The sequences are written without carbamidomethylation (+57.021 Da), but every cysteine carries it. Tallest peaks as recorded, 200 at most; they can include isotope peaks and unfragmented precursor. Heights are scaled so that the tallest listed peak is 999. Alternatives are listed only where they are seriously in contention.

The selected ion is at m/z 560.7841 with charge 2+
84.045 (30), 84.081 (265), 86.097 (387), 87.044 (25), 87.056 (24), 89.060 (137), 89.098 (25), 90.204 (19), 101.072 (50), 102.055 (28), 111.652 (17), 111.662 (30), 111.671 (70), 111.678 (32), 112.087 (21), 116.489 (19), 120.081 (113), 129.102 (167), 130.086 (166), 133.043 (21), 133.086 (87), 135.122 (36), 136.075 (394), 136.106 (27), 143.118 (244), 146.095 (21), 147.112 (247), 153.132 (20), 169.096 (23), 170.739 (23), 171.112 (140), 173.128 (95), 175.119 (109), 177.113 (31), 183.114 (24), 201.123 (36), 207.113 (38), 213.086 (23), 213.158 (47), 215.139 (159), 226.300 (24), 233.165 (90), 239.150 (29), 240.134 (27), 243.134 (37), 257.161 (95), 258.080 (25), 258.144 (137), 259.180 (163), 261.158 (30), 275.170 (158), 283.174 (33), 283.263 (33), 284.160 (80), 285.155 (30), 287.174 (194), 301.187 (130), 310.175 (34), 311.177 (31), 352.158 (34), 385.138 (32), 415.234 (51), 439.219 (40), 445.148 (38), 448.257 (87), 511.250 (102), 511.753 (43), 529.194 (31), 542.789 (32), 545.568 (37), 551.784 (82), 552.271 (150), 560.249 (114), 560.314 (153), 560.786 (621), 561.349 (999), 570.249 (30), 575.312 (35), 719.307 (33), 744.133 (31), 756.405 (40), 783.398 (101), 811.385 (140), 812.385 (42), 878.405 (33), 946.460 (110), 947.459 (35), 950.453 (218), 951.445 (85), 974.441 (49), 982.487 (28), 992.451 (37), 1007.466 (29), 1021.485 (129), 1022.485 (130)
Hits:
1. VANVELYYK and a sodium ion in place of a proton (+21.982 Da), position not fixed by the fragments 90%
Measured neutral mass: 1119.554 Da
Peak labels: 84.081 (imm K-NH3); 86.097 (imm L/I); 87.056 (imm N); 129.102 (y1-H2O); 130.086 (y1-NH3); 136.075 (imm Y); 143.118 (a2); 147.112 (y1); 171.112 (b2); 257.161 (a3); 285.155 (b3); 310.175 (y2); 511.250 (y8²⁺); 511.753 (y8²⁺+i); 551.784 (precursor-H2O²⁺); 552.271 (precursor-NH3²⁺); 560.786 (precursor²⁺); 783.398 (a7); 811.385 (b7); 812.385 (b7+i); 950.453 (y7); 1021.485 (y8); 1022.485 (y8+i)

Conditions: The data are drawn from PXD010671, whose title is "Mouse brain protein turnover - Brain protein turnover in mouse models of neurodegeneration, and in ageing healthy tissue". organism=Mus musculus. Experimental condition: medium: heavy lysine (13C6-lysine) diet. Protein cleavage by trypsin. The spectra come from Q Exactive, and fragmentation was by HCD.